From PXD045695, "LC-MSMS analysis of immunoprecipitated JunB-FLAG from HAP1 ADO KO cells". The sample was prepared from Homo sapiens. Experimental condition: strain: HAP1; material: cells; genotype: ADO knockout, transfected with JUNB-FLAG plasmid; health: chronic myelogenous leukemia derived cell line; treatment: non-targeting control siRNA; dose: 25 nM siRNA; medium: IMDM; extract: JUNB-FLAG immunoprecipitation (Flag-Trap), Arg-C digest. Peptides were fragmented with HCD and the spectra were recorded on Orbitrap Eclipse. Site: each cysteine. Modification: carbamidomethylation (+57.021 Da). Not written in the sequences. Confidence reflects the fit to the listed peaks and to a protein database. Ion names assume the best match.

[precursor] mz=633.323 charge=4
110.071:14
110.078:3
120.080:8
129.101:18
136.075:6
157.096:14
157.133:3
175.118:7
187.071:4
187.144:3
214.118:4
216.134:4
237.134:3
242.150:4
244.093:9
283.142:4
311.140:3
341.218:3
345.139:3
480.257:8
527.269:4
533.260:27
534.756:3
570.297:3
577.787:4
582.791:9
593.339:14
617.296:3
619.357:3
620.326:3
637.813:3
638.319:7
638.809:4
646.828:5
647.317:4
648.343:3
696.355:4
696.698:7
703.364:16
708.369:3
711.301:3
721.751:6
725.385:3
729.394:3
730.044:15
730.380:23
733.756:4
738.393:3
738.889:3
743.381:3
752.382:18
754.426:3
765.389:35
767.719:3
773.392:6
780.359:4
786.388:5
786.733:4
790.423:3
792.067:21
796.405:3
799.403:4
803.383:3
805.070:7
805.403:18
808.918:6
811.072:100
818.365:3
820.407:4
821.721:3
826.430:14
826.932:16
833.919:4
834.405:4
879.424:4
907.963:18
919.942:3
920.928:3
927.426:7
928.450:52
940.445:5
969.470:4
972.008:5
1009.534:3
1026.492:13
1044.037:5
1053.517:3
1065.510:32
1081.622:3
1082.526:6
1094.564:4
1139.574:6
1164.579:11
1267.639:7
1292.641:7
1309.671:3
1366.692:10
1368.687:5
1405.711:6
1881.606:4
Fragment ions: y1 +R at 175.12, y4 +SAF at 480.26, y5 +I at 593.34, y6 +D at 708.37, y7 +G at 765.39, y8 +Y at 928.45, y9 +H at 1065.51, y9 2+ at 533.26, y10 +V at 1164.58, y10 2+ at 582.79, y11 +Q at 1292.64, y11 2+ at 646.83, y12 +L at 1405.71, y12 2+ at 703.36, y14 2+ +FV at 826.43, y15 2+ +Y at 907.96, y16 2+ +K at 972.01, y16 3+ at 648.34, y18 2+ +GS at 1044.04, y18 3+ at 696.36, y19 2+ +T at 1094.56, y19 3+ at 730.04, y21 3+ +GE at 792.07, y22 3+ +G at 811.07, b2 +VG at 157.10, b3 +G at 214.12, b9 at 879.42, b10 +F at 1026.49, b13 +VLQ at 1366.69, b18 2+ at 969.47, y11-H2O 2+ at 637.81, a2 at 129.10, int. GE at 187.07, int. SK at 216.13, int. VH at 237.13, int. LQ at 242.15, int. GGE at 244.09, int. YF-CO at 283.14, int. YF at 311.14, int. VLQ at 341.22, int. GGET at 345.14, immonium H at 110.07, immonium F at 120.08, immonium Y at 136.08, y19 3+ 13C at 730.38, y14 2+ 13C at 826.93
Best match: VGGETGSKYFVLQVHYGDISAFR
Probability: 99%
Close rivals: nothing close
Modified residues: none
Elemental formula: C116H172N30O34
Calculated mass: 2529.2652 Da
Intensity explained: 71%
Backbone bonds with an ion: 19 of 22
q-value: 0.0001
Taxon: Homo sapiens
Observed mass: 2529.263 Da
Order not fixed by the main ion series: G6-S7, S20-F22